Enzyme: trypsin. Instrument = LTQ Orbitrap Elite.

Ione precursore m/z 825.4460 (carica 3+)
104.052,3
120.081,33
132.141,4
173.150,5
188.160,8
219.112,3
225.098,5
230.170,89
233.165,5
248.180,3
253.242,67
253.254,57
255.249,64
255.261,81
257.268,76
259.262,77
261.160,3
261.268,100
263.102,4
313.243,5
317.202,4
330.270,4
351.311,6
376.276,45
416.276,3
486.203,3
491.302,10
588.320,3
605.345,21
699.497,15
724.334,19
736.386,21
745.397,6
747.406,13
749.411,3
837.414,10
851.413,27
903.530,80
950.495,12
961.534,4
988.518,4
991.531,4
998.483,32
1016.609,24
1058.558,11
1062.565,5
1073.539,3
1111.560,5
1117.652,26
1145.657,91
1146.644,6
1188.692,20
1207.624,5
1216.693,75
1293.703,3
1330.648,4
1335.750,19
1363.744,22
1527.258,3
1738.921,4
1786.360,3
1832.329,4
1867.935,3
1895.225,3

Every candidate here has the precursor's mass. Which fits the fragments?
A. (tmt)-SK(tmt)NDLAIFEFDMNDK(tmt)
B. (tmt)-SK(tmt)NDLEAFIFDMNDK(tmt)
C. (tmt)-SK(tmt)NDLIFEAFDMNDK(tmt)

Candidate B, (tmt)-SK(tmt)NDLEAFIFDMNDK(tmt). Looking at matched b and y ions, we get 10 for A, 12 for B and 10 for C.

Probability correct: 99%
Peak identities: [(1145.657, "b6+"), (230.170, "intact tag"), (903.530, "b4+"), (1216.693, "b7+"), (376.276, "y1+"), (120.081, "immonium F"), (998.483, "y6+"), (851.413, "y5+"), (1016.609, "b5+"), (605.345, "y3+"), (736.386, "y4+"), (1188.692, "a7+"), (491.302, "y2+"), (1111.560, "y7+"), (317.202, "b1+"), (104.052, "immonium M"), (588.320, "y3-NH3+")]